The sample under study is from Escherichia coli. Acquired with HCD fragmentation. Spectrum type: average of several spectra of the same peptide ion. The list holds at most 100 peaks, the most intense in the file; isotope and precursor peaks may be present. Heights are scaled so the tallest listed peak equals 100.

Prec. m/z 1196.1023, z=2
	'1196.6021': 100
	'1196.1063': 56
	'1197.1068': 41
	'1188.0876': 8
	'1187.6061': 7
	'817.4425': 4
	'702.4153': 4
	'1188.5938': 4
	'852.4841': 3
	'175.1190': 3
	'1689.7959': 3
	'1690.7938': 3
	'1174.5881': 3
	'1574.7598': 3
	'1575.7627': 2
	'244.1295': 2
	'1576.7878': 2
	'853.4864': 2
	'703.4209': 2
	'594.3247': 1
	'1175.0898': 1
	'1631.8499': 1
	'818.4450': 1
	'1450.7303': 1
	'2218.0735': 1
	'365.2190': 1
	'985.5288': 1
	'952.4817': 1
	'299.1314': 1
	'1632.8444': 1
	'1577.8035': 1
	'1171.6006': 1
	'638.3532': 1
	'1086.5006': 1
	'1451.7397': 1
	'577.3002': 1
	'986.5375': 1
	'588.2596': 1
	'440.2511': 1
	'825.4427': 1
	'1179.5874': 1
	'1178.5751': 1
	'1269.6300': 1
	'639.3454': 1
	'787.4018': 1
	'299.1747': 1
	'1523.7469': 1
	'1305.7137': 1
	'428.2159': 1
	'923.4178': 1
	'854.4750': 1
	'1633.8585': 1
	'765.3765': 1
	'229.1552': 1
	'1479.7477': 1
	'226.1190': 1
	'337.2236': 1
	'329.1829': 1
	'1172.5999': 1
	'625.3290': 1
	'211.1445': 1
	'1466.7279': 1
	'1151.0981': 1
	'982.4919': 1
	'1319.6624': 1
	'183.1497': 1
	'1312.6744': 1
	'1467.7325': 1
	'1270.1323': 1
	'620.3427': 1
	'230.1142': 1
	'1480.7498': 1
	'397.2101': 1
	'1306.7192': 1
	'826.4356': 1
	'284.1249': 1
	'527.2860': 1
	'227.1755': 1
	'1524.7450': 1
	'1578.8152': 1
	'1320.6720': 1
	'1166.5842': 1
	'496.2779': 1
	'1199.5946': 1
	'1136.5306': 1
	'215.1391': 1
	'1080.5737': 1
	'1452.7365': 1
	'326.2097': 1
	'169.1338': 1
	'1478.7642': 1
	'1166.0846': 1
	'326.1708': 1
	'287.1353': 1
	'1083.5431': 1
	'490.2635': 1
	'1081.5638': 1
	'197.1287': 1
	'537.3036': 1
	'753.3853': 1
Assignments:
ion	m/z
y(1)	175.1190
y(2)-17	287.1353
internal PSN	299.1314
y(4)	490.2635
y(6)	702.4153
y(6) 13C	703.4209
y(7)	817.4425
y(7) 13C	818.4450
b(9)	1086.5006
a(10)	1171.6006
a(10) 13C	1172.5999
precursor-17(2+)	1187.6061
precursor(2+)	1196.1063
precursor(2+) 13C	1196.6021
precursor(2+) 13C2	1197.1068
b(10)	1199.5946
y(11)	1305.7137
y(11) 13C	1306.7192
b(11)	1312.6744
b(13)	1574.7598
b(13) 13C	1575.7627
b(13) 13C2	1576.7878
b(13) 13C3	1577.8035
b(14)	1689.7959
b(14) 13C	1690.7938
y(19)-17	2218.0735
Rank 1: RLTPSNC(+57.02)QELLFDDVLSVER - high, 99%
PTMs: carbamidomethylation on C7 | Chemical formula: C102H167N29O35S | Calculated monoisotopic mass: 2390.1900 Da | Explained intensity: 79% | Bonds covered: 7 of 19